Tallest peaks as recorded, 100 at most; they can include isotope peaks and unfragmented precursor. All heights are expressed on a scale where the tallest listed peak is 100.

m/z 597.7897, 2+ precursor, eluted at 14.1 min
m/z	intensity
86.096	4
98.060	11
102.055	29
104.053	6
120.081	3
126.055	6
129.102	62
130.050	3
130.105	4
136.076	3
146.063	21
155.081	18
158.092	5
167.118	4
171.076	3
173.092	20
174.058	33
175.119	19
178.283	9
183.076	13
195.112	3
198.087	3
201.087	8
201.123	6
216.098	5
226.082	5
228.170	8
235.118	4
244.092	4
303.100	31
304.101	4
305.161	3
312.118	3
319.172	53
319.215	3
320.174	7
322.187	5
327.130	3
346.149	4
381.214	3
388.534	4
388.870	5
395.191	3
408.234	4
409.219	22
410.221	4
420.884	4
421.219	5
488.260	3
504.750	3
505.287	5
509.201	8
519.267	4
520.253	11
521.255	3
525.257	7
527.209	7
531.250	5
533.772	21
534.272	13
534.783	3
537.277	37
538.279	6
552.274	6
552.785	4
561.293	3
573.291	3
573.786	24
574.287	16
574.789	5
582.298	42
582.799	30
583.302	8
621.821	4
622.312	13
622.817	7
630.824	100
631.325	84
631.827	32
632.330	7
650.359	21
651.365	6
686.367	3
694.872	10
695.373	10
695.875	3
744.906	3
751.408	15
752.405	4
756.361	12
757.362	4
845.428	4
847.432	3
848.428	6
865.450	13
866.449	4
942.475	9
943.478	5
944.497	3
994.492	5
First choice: EAENTLQSFR
Reliability: 99%
Alternative assignments: none in contention
Calculated mass: 1193.5677 Da
Precursor error: -2.4 ppm
Intensity explained: 24%
Protein's organism: Homo sapiens
Precursor neutral mass: 1193.565 Da
Cleavage: one end was not made by the enzyme
Residues whose order the peaks leave open: E1-A2
Assigned peaks: 86.096 is imm L/I; 102.055 is a_1; 120.081 is imm F; 158.092 is y_1-NH3; 173.092 is a_2; 175.119 is y_1; 183.076 is b_2-H2O; 201.087 is b_2; 305.161 is y_2-NH3; 312.118 is b_3-H2O; 322.187 is y_2; 409.219 is y_3; 410.221 is y_3 M+1; 519.267 is y_4-H2O; 520.253 is y_4-NH3; 521.255 is y_4-NH3 M+1; 527.209 is b_5-H2O; 537.277 is y_4; 538.279 is y_4 M+1; 650.359 is y_5; 651.365 is y_5 M+1; 751.408 is y_6; 752.405 is y_6 M+1; 847.432 is y_7-H2O; 848.428 is y_7-NH3; 865.450 is y_7; 866.449 is y_7 M+1; 994.492 is y_8

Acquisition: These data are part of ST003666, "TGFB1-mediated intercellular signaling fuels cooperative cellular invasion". This sample is of Homo sapiens origin. The sample: material: conditioned medium; strain: follower subpopulation. Proteins were digested with trypsin. How were the spectra acquired? On Thermo Orbitrap Fusion Lumos Tribrid, using HCD.